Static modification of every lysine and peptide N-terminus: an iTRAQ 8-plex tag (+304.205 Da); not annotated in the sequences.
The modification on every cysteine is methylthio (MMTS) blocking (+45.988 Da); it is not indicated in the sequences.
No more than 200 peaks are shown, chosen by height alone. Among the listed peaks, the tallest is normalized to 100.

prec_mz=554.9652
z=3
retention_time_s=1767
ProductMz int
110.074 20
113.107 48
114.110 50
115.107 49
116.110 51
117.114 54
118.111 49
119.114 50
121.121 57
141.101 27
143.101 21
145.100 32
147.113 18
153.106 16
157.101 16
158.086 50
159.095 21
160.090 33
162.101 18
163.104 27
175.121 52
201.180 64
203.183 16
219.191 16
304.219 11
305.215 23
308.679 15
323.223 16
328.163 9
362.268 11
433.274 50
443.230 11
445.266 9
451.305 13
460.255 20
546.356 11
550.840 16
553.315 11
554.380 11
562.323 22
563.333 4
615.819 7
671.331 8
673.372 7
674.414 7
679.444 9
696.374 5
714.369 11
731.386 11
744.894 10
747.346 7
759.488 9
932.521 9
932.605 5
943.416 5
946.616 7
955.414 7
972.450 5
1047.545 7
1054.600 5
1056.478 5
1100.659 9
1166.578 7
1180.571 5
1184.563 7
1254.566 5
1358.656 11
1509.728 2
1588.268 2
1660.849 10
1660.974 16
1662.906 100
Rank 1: QLQEEDRGIDR [probable, 90%]
Formula: C61[13C]7H115N22[15N]O25; Calculated mass: 1661.8640 Da; Precursor mass error: +5.9 ppm; Matched intensity: 46%; Backbone bonds with an ion: 7 of 10; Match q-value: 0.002; Organism: Homo sapiens; Order not fixed by the main ion series: G8-D10
Peak identities:
tag reporter	121.121
tag reporter	117.114
y1	175.121
tag reporter	116.110
b1	433.274
tag reporter	119.114
tag reporter	114.110
tag reporter	118.111
tag reporter	115.107
tag reporter	113.107
intact tag	305.215
y4	460.255
y5++	308.679
y6	731.386
y4-NH3	443.230
b2	546.356
y6-NH3	714.369
b10++	744.894
b5	932.521
y10++	615.819
b3	674.414
b6	1047.545
y8-NH3	972.450

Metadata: The sample derives from Homo sapiens. Sample conditions: strain: Calu-3; material: cells. For digestion, trypsin was used. Spectrometer: TripleTOF 5600.